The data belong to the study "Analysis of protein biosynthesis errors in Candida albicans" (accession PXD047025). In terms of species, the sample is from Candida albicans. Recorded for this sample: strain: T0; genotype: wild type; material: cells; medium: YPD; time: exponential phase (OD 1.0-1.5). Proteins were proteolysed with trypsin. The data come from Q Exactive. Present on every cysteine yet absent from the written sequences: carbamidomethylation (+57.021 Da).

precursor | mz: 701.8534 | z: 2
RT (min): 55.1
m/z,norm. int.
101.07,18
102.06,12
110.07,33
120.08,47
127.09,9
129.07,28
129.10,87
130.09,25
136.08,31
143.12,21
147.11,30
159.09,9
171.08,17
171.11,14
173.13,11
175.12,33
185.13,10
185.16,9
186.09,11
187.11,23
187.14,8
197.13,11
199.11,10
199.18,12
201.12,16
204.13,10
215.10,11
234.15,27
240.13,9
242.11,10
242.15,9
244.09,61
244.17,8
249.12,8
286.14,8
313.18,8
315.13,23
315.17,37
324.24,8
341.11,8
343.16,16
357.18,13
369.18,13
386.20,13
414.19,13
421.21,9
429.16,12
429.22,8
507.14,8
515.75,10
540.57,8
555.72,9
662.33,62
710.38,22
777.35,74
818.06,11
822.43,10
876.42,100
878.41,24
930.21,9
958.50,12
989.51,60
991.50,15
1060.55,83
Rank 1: GADVALVDMNLER (confidence 99%)
Modified residues: none; Formula: C58H99N17O21S; Share of listed intensity explained: 45%; Backbone bonds with an ion: 8 of 12; Taxon: Candida albicans; Observed mass: 1401.692 Da; Order taken from the database: G1-A2, M9-E12
Labelled peaks:
175.12	y1
662.33	y5
777.35	y6
876.42	y7
989.51	y8
1060.55	y9
129.07	b2
244.09	b3
343.16	b4
414.19	b5
101.07	a2
315.17	a4
386.20	a5
286.14	internal-ADV
357.18	internal-NLE
102.06	immonium E